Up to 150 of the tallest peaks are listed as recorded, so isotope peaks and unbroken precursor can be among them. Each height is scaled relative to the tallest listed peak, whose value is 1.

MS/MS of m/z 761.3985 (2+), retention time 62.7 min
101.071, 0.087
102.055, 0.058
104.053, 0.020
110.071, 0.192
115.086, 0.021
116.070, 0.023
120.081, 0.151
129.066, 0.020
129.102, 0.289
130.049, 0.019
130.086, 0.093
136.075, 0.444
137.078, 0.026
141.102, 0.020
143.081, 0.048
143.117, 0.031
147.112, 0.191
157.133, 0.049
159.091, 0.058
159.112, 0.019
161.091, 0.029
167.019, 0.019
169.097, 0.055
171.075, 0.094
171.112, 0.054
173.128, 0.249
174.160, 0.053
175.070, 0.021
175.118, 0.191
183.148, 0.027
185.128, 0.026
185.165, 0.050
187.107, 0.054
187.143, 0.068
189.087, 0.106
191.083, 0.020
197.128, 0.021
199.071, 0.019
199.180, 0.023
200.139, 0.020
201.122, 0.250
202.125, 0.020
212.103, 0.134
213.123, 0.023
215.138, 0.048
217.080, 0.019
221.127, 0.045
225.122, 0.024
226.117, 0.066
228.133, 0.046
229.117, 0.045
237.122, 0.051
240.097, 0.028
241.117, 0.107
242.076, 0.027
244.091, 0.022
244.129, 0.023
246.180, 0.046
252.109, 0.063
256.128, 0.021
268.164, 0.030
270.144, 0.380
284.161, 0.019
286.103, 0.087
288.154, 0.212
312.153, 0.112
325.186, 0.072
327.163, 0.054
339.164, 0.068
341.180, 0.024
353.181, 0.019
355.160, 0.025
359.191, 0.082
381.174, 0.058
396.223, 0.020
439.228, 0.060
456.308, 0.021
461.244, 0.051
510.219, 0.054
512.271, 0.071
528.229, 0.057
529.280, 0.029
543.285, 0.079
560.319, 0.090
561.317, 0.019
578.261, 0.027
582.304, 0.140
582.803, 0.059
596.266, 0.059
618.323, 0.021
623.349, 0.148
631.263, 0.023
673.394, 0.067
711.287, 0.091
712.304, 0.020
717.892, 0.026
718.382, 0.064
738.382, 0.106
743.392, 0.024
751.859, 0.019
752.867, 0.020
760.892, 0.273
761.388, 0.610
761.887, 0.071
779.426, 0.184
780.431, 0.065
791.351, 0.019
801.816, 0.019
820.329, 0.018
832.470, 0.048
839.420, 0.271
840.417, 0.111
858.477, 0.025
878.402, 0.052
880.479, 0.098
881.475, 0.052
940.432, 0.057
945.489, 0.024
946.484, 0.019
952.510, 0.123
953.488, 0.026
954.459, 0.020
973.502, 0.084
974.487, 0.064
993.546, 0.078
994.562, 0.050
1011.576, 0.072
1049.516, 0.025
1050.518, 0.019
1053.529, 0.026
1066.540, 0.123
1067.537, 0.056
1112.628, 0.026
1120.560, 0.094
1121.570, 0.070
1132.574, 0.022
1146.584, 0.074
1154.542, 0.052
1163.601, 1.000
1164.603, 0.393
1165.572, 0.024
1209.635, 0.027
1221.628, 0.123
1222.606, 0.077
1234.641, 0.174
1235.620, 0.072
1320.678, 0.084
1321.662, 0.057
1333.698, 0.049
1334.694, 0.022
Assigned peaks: 136.075 Y immonium, 137.078 Y immonium isotope, 141.102 internal-AP-CO, 143.117 internal-VA-CO, 157.133 internal-AL-CO, 161.091 a2, 169.097 internal-AP, 171.075 b2-H2O, 171.112 internal-VA, 173.128 internal-TV-CO, 175.118 y1, 185.128 internal-AL, 187.143 internal-IT-CO, 189.087 b2, 197.128 internal-IT-H2O, 199.071 internal-TD-H2O, 200.139 internal-NI-CO, 201.122 internal-TV, 202.125 internal-TV isotope, 212.103 internal-PN, 215.138 internal-IT, 217.080 internal-TD, 228.133 internal-NI, 268.164 internal-VAP, 270.144 b3-H2O, 288.154 b3, 325.186 internal-PNI, 341.180 b4-H2O, 359.191 b4, 396.223 internal-APNI, 439.228 y3, 582.304 y10++, 582.803 y10++ isotope, 623.349 y5, 738.382 y6, 839.420 y7, 840.417 y7 isotope, 952.510 y8, 1049.516 y9-NH3, 1050.518 y9-NH3 isotope, 1066.540 y9, 1067.537 y9 isotope, 1146.584 y10-NH3, 1163.601 y10, 1164.603 y10 isotope, 1234.641 y11, 1333.698 y12, 1334.694 y12 isotope
Candidate: STVAPNITDALYTR, probability 99%
Modifications: none | Formula: C66H108N18O23 | Calculated monoisotopic mass: 1520.7835 Da | Bonds covered: 10 of 13 | Protein: DUF3466 family protein (VC_1485, Q9KRZ8) | Protein positions: 204-217 | Protein's organism: Vibrio cholerae | Observed mass: 1520.782 Da | Order not shown by the fragments: S1-T2, A10-L11, Y12-T13

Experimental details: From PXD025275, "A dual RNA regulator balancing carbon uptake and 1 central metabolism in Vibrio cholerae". Derived from Vibrio cholerae O1 biovar El Tor str. N16961. Conditions of this sample: material: cell lysate immunoprecipitate; genotype: wild type with SPA-tagged vcdP over-expression plasmid; treatment: anti-FLAG pull-down; medium: LB; time: mid-log phase. The digest was prepared with trypsin. Instrument and fragmentation method: Q Exactive Plus, HCD.